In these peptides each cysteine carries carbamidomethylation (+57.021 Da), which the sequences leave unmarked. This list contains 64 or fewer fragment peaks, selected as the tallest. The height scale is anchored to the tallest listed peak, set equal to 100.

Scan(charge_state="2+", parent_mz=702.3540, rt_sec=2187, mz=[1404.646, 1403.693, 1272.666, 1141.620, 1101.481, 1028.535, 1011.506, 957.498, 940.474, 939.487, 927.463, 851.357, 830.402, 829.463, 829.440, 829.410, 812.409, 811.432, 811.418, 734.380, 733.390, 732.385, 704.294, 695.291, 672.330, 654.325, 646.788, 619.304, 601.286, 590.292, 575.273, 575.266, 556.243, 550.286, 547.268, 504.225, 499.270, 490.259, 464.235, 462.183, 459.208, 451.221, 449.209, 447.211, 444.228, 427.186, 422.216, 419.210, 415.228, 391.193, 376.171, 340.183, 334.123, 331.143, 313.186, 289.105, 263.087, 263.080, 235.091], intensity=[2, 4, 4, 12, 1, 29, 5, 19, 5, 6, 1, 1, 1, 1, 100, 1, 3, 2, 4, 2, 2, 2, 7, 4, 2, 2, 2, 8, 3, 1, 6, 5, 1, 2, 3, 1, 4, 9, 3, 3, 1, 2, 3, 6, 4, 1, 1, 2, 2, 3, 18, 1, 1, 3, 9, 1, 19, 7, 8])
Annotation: 391.193 [y3 +TDR] | 490.259 [y4 +V] | 619.304 [y5 +E] | 732.385 [y6 +L] | 829.440 [y7 +P] | 415.228 [y7 2+] | 957.498 [y8 +Q] | 1028.535 [y9 +A] | 1141.620 [y10 +I] | 1272.666 [y11 +M] | 263.087 [b2 +MM] | 376.171 [b3 +I] | 447.211 [b4 +A] | 575.266 [b5 +Q] | 601.286 [y5-H2O] | 811.432 [y7-H2O] | 812.409 [y7-NH3] | 939.487 [y8-H2O] | 940.474 [y8-NH3] | 1011.506 [y9-NH3] | 235.091 [a2] | 1403.693 [p] | 313.186 [int IAQ] | 444.228 [int MIAQ]
Proposed sequence: MMIAQPLEVTDR - confident
PTMs: none | Theoretical neutral mass: 1402.6949 Da | Share of listed intensity explained: 78% | Bond coverage: 9 of 11 | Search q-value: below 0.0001 | Species: Caulobacter vibrioides | Residues whose order the peaks leave open: T10-R12

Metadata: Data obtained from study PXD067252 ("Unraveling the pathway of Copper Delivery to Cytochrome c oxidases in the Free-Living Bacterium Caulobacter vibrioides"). The origin of the sample is Caulobacter vibrioides NA1000. Conditions of this sample: strain: NA1000; material: whole cells. Proteins were cut into peptides with trypsin. The instrument in this experiment was timsTOF Pro.